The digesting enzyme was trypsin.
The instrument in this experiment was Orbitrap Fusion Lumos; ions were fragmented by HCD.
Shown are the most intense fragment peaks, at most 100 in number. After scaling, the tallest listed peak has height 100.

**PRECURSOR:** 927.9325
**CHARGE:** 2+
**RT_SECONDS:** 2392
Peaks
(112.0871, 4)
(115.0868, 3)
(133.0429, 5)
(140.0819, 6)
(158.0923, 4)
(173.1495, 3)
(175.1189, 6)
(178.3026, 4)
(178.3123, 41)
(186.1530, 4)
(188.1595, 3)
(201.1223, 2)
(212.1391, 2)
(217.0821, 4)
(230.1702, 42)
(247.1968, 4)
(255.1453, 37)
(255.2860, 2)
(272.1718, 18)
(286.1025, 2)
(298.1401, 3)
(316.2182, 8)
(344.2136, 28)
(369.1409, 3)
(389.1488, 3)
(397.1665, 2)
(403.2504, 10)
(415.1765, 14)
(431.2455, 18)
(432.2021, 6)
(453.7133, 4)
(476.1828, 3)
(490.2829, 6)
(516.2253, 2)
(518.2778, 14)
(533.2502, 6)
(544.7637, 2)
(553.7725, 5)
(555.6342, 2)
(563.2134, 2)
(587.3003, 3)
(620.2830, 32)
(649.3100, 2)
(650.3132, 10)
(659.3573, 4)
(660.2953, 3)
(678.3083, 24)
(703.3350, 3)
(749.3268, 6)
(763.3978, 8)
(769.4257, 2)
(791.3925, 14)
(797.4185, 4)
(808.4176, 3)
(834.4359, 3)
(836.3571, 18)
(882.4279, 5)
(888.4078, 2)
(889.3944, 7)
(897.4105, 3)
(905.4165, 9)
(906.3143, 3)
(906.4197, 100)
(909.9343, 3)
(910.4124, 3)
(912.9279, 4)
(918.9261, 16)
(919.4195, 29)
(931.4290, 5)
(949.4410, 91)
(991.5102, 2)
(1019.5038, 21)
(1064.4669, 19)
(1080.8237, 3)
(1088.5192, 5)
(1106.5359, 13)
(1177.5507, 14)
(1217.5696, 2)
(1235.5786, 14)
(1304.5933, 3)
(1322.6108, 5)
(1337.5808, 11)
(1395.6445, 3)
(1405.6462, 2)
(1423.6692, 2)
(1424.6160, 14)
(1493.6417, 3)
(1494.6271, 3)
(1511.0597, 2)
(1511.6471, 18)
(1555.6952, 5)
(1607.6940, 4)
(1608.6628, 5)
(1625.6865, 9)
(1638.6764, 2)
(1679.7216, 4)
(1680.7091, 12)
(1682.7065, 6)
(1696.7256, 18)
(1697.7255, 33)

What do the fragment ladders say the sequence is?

The neutral mass is 1853.850 Da for the 2+ precursor at m/z 927.9325.

From the C-terminus, the y series, with water plus one proton (19.018) as its origin:
y1 175.1189: +156.1011 = R
y2 272.1718: +97.0529 = P
y3 432.2021: +160.0303 = C(+57.02)
y4 533.2502: +101.0481 = T
y5 620.2830: +87.0328 = S
y6 749.3268: +129.0438 = E
y7 836.3571: +87.0303 = S
y8 949.4410: +113.0839 = L/I
y9 1064.4669: +115.0259 = D
y10 1177.5507: +113.0838 = L/I
y11 1337.5808: +160.0301 = C(+57.02)
y12 1424.6160: +87.0352 = S
y13 1511.6471: +87.0311 = S
From the final y ion to the full peptide (MH+): 343.21 = N with the terminal +229.16

Start at 1.007 (a proton) and follow the b series from the N-terminus:
b1 344.2136: +343.2063 = N with the terminal +229.16
b2 431.2455: +87.0319 = S
b3 518.2778: +87.0323 = S
b4 678.3083: +160.0305 = C(+57.02)
b5 791.3925: +113.0842 = L/I
b6 906.4197: +115.0272 = D
b7 1019.5038: +113.0841 = L/I
b8 1106.5359: +87.0321 = S
b9 1235.5786: +129.0427 = E
b10 1322.6108: +87.0322 = S
b11 1423.6692: +101.0584 = T
Taking water and the last b ion from MH+ leaves 413.18 = a gap, not read here

With a calculated mass of 1853.845 Da, [TMT6plex]-NSSC[Carbamidomethyl]LDISESTC[Carbamidomethyl]PR is the matched peptide. The masses do not tell L from I, so that choice is not read from the ladders.

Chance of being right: 0.99
Fragment annotation: 112.0871 is imm(R-NH3) | 133.0429 is imm(C(cam)) | 158.0923 is y1-NH3 | 175.1189 is y1 | 201.1223 is int(IS) | 217.0821 is int(SE) | 230.1702 is cleaved tag | 255.1453 is y2-NH3 | 272.1718 is y2 | 316.2182 is a1 | 344.2136 is b1 | 389.1488 is int(C[Carbamidomethyl]LD) | 403.2504 is a2 | 415.1765 is y3-NH3 | 431.2455 is b2 | 432.2021 is y3 | 476.1828 is int(SC[Carbamidomethyl]LD) | 490.2829 is a3 | 516.2253 is y4-NH3 | 518.2778 is b3 | 533.2502 is y4 | 620.2830 is y5 | 650.3132 is a4 | 660.2953 is b4-H2O | 678.3083 is b4 | 749.3268 is y6 | 763.3978 is a5 | 791.3925 is b5 | 836.3571 is y7 | 888.4078 is b6-H2O | 889.3944 is b6-NH3 | 906.4197 is b6 | 918.9261 is prec-H2O^2 | 919.4195 is prec-NH3^2 | 931.4290 is y8-H2O | 949.4410 is y8 | 991.5102 is a7 | 1019.5038 is b7 | 1064.4669 is y9 | 1088.5192 is b8-H2O | 1106.5359 is b8 | 1177.5507 is y10 | 1217.5696 is b9-H2O | 1235.5786 is b9 | 1304.5933 is b10-H2O | 1322.6108 is b10 | 1337.5808 is y11 | 1405.6462 is b11-H2O | 1423.6692 is b11 | 1424.6160 is y12 | 1493.6417 is y13-H2O | 1494.6271 is y13-NH3 | 1511.6471 is y13